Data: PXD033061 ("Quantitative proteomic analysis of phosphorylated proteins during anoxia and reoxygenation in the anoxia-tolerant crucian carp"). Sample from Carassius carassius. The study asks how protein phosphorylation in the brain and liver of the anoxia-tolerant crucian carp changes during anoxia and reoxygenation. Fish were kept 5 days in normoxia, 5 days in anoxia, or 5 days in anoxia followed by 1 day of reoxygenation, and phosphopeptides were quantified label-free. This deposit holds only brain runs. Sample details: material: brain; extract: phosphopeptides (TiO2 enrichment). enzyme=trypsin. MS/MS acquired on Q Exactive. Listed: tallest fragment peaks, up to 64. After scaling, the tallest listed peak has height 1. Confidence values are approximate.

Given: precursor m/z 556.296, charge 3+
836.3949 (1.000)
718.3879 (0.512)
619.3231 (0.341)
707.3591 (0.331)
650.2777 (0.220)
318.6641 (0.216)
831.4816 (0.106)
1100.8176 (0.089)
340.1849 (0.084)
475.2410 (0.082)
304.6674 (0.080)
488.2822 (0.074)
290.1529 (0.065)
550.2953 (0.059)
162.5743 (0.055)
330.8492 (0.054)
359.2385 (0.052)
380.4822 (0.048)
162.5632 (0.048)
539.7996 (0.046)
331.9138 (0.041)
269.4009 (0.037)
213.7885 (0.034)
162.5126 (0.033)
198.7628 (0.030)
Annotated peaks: 359.24 is y3 +ALR, 488.28 is y4 +E, 619.32 is y5 +M, 718.39 is y6 +V, 831.48 is y7 +I, 290.15 is b5++, 318.66 is b6++ +G, 707.36 is b7 +A, 836.39 is b8 +E, 475.24 is b9++ +I, 550.30 is precursor-H2O+++
Plausible peptides:
#1 ARVDHGAEIVMEALR [99%]
Formula: C70H119N23O22S | Calculated monoisotopic mass: 1665.8621 Da | Matched intensity: 76% | Bond coverage: 8 of 14 | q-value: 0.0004 | Observed mass: 1665.866 Da | Order not fixed by the main ion series: A1-H5, A13-R15